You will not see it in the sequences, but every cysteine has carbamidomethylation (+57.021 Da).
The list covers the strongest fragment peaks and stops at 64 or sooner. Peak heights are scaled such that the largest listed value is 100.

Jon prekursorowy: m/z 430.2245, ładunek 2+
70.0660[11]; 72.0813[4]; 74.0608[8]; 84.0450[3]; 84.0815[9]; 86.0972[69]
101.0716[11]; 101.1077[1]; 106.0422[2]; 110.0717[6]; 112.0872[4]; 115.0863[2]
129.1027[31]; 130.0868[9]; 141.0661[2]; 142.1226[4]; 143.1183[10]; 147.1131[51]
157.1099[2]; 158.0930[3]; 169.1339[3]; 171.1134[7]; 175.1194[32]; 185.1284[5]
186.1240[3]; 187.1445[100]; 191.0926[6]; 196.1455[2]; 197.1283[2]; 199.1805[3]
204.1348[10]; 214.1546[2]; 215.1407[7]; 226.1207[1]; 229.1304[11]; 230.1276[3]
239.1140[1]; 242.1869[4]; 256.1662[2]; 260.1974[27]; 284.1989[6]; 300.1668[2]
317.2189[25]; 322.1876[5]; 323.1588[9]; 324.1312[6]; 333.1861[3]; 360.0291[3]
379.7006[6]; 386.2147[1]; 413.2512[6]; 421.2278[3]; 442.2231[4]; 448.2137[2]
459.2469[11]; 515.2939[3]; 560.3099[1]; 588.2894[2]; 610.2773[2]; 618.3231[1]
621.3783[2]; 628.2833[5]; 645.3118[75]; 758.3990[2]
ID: TIGEHFR
How sure: 99%
Modifications: none
Error: -0.4 ppm
Intensity explained: 57%
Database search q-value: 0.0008
Source protein: Cell division protein SepF (sepF2, A0ABY3Z9D7)
Position in protein: 131-137
Species: Streptomyces rimosus
Precursor neutral mass: 858.434 Da
Explained peaks: a2 187.1445 | y5 645.3118 | immonium L/I 86.0972 | y1 175.1194 | y3 459.2469 | int. IG-CO 143.1183 | y5++ 323.1588 | a1 74.0608 | int. IG 171.1134 | b2 215.1407 | int. GEH 324.1312 | immonium H 110.0717 | y6++ 379.7006 | y5-NH3 628.2833 | y2 322.1876 | immonium R-NH3 112.0872 | y3-NH3 442.2231 | y1-NH3 158.0930 | immonium E-H2O 84.0450 | y4 588.2894 | b2-H2O 197.1283 | y6 758.3990 | y1-H2O 157.1099

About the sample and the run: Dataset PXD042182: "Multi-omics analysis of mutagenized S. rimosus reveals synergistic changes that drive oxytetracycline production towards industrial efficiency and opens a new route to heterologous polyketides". The sample originates from Streptomyces rimosus subsp. rimosus. The sample: material: cells. Digestion: trypsin. Spectra from Q Exactive HF. Where isotope peaks gave a fragment's charge, it was converted to its singly charged m/z.